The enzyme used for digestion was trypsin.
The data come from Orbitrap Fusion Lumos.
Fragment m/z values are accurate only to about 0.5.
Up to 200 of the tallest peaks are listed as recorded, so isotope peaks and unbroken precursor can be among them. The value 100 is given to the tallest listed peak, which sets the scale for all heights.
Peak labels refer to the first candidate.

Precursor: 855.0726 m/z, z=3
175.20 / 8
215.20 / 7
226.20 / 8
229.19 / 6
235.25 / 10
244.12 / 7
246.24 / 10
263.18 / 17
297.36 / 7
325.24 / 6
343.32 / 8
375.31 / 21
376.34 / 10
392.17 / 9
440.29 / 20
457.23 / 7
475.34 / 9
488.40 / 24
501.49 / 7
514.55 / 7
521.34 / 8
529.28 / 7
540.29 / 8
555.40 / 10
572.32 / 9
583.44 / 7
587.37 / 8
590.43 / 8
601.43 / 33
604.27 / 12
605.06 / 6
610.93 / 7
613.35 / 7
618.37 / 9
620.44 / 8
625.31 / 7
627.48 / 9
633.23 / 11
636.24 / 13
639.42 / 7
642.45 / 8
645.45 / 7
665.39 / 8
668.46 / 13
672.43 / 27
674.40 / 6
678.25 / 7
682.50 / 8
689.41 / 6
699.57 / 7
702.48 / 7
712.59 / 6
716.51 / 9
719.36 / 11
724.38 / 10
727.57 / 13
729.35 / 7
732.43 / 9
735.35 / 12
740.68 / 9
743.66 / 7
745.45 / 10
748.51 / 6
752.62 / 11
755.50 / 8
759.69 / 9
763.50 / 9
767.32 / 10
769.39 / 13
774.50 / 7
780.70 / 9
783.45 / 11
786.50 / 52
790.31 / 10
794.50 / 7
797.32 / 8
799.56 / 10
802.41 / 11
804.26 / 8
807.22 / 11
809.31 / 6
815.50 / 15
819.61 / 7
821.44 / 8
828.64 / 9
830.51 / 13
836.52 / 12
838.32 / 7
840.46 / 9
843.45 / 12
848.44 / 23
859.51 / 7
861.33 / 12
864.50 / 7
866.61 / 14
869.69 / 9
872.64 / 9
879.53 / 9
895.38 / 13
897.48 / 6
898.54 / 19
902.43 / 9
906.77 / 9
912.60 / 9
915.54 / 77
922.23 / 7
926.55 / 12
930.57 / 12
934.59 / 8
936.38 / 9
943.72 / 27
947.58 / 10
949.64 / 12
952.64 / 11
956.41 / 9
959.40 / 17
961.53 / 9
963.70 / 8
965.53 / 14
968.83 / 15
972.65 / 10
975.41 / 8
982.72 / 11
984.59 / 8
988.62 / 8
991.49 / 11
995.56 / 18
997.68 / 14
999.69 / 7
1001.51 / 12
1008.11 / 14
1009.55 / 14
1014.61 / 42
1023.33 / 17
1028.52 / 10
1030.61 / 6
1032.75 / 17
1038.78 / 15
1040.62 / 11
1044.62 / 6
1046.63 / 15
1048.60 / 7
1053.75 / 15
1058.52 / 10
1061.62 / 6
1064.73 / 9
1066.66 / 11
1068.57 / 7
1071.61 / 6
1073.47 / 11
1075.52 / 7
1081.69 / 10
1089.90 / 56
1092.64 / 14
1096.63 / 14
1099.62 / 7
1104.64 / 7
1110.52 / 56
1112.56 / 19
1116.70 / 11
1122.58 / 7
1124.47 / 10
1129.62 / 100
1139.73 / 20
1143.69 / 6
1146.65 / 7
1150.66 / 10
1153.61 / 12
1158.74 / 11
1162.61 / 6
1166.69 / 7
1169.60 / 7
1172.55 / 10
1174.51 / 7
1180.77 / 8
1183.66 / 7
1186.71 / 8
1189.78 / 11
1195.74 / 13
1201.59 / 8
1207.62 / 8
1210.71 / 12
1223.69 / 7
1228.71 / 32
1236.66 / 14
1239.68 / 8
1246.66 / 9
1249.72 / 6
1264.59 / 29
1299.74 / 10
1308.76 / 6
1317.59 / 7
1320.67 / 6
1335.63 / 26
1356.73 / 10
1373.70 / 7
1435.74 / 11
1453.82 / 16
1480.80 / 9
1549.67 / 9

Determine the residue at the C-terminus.
R, that is, arginine.

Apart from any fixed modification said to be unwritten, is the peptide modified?
Yes, the peptide has oxidation on M7.

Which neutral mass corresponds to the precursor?
That works out to 2562.196 Da: (m/z − 1.00728) × 3.

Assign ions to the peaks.
1129.62 y10, 915.54 y8, 1110.52 b9, 786.50 y7, 1014.61 y9, 601.43 y5, 1228.71 y11, 1264.59 b11, 672.43 y6, 1335.63 b12, 488.40 y4, 848.44 b7-H2O, 375.31 y3, 898.54 y8-NH3, 995.56 b8, 263.18 b2, 1453.82 y14, 1038.78 b19 2+, 727.57 y14 2+, 668.46 b12 2+, 719.36 b6, 1356.73 y13, 246.24 y2, 1299.74 y12, 475.34 b4, 572.32 b5-H2O, 1549.67 b14, 590.43 b5, 175.20 y1, 1207.62 b10, 1317.59 b12-H2O, 583.44 y5-H2O, 229.19 y2-NH3

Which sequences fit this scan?
YVLVDEM(+15.99)EDPGAVDVENALIEAR
Estimated confidence: high

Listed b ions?
b2, b4, b5, b6, b8, b9, b10, b11, b12, b14 and b19.

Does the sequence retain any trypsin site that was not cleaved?
Zero missed sites.

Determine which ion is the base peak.
m/z 1129.62 represents y10, namely the last 10 residues (DVENALIEAR), charge 1+.

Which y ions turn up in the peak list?
y1, y2, y3, y4, y5, y6, y7, y8, y9, y10, y11, y12, y13 and y14.